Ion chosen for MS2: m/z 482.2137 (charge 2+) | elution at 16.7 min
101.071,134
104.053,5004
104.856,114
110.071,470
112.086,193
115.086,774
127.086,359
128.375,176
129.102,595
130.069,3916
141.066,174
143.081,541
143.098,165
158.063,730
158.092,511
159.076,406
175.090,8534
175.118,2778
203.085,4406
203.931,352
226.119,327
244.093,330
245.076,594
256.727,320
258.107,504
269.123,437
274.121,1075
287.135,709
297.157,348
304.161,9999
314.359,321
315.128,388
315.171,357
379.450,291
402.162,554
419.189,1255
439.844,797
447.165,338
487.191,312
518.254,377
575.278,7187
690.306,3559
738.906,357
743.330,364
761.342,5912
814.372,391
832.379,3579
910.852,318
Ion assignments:
y1 +R	175.118
y2 +E	304.161
y3 +D	419.189
y4 +V	518.254
y5 +G	575.278
y6 +D	690.306
y7 +A	761.342
y8 +A	832.379
b2 +MA	203.085
b3 +A	274.121
y1-NH3	158.092
y2-NH3	287.135
y3-NH3	402.162
y7-H2O	743.330
y8-H2O	814.372
a2	175.090
int. AA-CO	115.086
int. AA	143.081
int. ADG	244.093
int. DE	245.076
int. AAD	258.107
int. AADG	315.128
immonium M	104.053
immonium R-NH3	112.086
Peptide: MAADGVDER, probability 99%
Modifications: none; Elemental formula: C37H62N12O16S; Stretches of unproven order: none

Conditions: Fragmentation by HCD. Origin: chemical peptide synthesis.